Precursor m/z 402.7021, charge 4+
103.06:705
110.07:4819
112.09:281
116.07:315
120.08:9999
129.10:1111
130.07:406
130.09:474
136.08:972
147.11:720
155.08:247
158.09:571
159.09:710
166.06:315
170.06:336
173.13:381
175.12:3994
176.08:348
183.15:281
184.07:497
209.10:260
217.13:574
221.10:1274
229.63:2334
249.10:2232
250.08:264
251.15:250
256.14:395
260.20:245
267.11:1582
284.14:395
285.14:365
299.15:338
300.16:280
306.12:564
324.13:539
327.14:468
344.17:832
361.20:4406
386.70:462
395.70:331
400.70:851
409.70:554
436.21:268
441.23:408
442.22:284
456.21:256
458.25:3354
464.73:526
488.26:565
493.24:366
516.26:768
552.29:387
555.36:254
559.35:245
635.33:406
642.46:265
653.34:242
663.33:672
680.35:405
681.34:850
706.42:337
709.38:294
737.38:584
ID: EHGPIFHAGGFPWR
Probability: 99%
Bond coverage: 7 of 13 | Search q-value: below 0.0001 | Protein: ubiquitinyl hydrolase 1 (NCU03797, Q1K7H3) | Protein's organism: Neurospora crassa | Measured neutral mass: 1606.779 Da
Fragment annotation: 110.07 imm H; 112.09 imm R-NH3; 120.08 imm F; 155.08 GP internal; 158.09 y1-NH3; 159.09 imm W; 175.12 y1; 209.10 HA internal; 229.63 y3²⁺; 249.10 b2-H2O; 256.14 PW-CO internal; 267.11 b2; 284.14 PW internal; 285.14 FH internal; 306.12 b3-H2O; 324.13 b3; 344.17 y2-NH3; 361.20 y2; 395.70 y7²⁺; 400.70 b7-H2O²⁺; 409.70 b7²⁺; 436.21 b8-H2O²⁺; 441.23 y3-NH3; 458.25 y3; 464.73 b9-H2O²⁺; 493.24 b10-H2O²⁺; 516.26 b5-H2O; 653.34 a6; 663.33 b6-H2O; 681.34 b6

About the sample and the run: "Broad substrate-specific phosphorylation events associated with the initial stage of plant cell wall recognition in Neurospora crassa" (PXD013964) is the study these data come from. The biological material was derived from Neurospora crassa. Sample details: strain: FGSC 2489; genotype: wild type; medium: Vogel's salts, pre-grown on 2% sucrose; treatment: D-xylose; dose: 2 mM; time: 2 minute. The peptides come from proteins digested with trypsin. MS instrument: Q Exactive.